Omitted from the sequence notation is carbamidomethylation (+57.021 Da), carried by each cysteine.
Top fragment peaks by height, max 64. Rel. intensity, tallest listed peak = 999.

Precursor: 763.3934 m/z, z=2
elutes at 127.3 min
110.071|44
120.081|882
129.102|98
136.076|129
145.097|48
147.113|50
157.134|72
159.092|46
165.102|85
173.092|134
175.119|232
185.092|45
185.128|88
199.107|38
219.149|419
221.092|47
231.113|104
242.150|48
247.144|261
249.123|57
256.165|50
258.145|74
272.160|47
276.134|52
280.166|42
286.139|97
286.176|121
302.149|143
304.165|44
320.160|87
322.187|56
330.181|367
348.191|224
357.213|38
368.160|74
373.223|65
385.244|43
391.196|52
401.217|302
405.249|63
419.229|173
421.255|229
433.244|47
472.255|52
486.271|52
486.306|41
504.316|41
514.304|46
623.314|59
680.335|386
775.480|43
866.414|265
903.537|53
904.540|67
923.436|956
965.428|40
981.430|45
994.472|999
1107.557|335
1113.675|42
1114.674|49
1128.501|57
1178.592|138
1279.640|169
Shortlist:
1) VFTAIAGWGSDVFR - confident
Backbone bonds with an ion: 11 of 13; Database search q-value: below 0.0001; Observed mass: 1524.772 Da; Order not fixed by the main ion series: V1-F2, S10-D11
Marked peaks:
120.081,immonium F
145.097,internal-TA-CO
157.134,internal-AI-CO
159.092,immonium W
173.092,internal-TA
175.119,y(1)
185.128,internal-AI
219.149,a(2)
231.113,internal-FT-H2O
242.150,internal-IAG
247.144,b(2)
249.123,internal-FT
256.165,internal-AIA
286.176,internal-TAI
302.149,internal-FTA-H2O
320.160,internal-FTA
322.187,y(2)
330.181,b(3)-H2O
348.191,b(3)
357.213,internal-TAIA
401.217,b(4)-H2O
419.229,b(4)
421.255,y(3)
433.244,internal-FTAI
514.304,b(5)-H2O
623.314,y(5)
680.335,y(6)
866.414,y(7)
923.436,y(8)
994.472,y(9)
1107.557,y(10)
1178.592,y(11)
1279.640,y(12)

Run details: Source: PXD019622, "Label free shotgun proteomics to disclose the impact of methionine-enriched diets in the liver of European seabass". The sample was obtained from Dicentrarchus labrax. Recorded for this sample: material: liver; time: 85 days of feeding. For digestion, trypsin was used. The mass spectrometer was Q Exactive.